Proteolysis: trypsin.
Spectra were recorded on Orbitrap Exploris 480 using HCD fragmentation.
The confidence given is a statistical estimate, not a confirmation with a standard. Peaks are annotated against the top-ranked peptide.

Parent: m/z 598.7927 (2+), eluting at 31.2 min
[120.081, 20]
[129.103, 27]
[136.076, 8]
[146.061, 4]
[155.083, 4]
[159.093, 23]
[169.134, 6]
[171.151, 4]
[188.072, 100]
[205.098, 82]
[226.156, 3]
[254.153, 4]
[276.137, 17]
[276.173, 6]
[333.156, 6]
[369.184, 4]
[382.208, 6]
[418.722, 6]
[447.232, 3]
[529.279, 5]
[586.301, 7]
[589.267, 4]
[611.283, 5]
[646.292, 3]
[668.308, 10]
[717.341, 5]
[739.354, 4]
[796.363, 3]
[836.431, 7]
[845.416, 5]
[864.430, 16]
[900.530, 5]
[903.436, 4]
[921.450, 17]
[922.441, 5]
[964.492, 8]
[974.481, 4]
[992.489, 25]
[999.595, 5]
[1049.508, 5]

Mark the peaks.
m/z 205.098: y1
m/z 276.137: y2
m/z 333.156: y3
m/z 529.279: y5
m/z 586.301: y6
m/z 1049.508: y10
m/z 276.173: b2
m/z 611.283: b5
m/z 668.308: b6
m/z 864.430: b8
m/z 921.450: b9
m/z 992.489: b10
m/z 903.436: b9-H2O
m/z 974.481: b10-H2O
m/z 836.431: a8
m/z 964.492: a10
m/z 155.083: internal GP
m/z 254.153: internal GPV
m/z 120.081: imm(F)
m/z 136.076: imm(Y)
m/z 159.093: imm(W)

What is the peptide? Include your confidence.
* FKDGYGPVGAW	firm, 99%